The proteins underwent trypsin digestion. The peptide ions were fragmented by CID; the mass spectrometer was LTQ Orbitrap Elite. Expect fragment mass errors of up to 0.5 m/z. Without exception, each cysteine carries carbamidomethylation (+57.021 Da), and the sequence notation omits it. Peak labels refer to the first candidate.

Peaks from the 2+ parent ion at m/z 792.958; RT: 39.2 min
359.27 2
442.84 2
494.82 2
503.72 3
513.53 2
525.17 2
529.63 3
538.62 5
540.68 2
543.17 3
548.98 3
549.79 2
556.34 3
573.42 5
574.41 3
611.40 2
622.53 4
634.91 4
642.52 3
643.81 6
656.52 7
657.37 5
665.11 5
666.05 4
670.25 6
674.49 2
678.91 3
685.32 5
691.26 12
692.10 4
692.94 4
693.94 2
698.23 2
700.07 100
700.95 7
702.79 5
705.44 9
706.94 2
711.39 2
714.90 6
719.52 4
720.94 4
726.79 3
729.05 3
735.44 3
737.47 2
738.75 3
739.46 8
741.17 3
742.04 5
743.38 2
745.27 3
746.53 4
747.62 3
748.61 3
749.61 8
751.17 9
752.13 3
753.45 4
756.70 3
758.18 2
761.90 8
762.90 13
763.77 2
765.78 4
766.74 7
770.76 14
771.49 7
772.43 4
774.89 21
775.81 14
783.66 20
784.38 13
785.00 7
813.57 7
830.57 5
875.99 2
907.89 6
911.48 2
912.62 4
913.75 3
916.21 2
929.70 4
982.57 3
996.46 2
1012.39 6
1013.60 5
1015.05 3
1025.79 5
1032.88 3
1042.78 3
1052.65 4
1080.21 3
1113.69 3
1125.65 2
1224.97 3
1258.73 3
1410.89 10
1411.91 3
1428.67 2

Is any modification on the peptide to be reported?
No modification to report.

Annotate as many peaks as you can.
y_4+ at 573.42; y_6+ +KE at 830.57; y_7+ +V at 929.70; y_8+ +L at 1042.78; y_9+ +A at 1113.69; y_12++ +ITA at 700.07; b_7+ at 656.52; b_11+ at 1125.65; b_13+ +RE at 1410.89; y_4-NH3+ at 556.34; y_6-NH3+ at 813.57; y_7-NH3+ at 912.62; y_12-H2O++ at 691.26; b_8-H2O+ at 737.47; b_13+ M+1 at 1411.91

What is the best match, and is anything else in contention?
ADITAALVKELRER (99%)

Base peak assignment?
The ion y_12++ gives the peak at m/z 700.07; it corresponds to the last 12 residues (ITAALVKELRER), charge 2+.

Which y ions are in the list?
y4, y6, y7, y8, y9 and y12.

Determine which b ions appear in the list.
b7, b11 and b13.

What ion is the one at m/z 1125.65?
The m/z 1125.65 peak is b_11+, meaning the first 11 residues (ADITAALVKEL), charge 1+.